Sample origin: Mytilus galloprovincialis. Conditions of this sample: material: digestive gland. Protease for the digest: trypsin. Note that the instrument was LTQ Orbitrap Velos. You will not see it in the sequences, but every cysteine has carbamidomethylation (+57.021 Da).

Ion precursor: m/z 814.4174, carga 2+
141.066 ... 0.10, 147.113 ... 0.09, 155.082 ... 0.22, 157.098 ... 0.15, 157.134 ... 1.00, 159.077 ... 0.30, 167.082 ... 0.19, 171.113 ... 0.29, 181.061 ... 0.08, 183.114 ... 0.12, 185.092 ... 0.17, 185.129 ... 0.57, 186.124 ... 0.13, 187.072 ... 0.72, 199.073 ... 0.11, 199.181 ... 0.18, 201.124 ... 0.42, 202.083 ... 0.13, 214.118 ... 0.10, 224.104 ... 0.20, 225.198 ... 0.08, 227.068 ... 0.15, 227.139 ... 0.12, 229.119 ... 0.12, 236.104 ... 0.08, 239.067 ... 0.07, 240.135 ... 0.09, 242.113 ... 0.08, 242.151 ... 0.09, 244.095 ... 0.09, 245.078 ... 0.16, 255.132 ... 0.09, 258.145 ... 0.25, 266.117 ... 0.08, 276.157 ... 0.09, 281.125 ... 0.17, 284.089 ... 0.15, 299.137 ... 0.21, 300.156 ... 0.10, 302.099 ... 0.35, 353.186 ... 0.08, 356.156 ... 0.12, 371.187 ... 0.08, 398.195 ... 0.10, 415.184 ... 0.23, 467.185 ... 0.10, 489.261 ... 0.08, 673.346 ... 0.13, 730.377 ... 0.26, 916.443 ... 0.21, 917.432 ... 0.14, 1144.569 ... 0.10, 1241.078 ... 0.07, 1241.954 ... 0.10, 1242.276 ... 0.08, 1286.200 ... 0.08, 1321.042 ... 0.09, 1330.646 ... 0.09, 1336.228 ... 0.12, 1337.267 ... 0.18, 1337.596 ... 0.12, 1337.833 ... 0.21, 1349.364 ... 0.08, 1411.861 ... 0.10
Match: ALIGEDIGEGPSNVEK
Certainty: 0.99
Calculated monoisotopic mass: 1626.8101 Da | Order taken from the database: A1-L2, I3-E5, D6-I7, G8-E9, P11-S12, N13-V14
Annotation: y1 = 147.113; a2 = 157.134; b2 = 185.129; internal GPS-H2O = 224.104; internal GPS = 242.113; internal GEG = 244.095; y2-H2O = 258.145; y2 = 276.157; internal PSN-H2O = 281.125; internal GED-H2O = 284.089; internal PSN = 299.137; internal IGE = 300.156; internal GED = 302.099; internal GPSN = 356.156; internal IGED = 415.184; y4 = 489.261; y6 = 673.346; y7 = 730.377; y9 = 916.443; y11 = 1144.569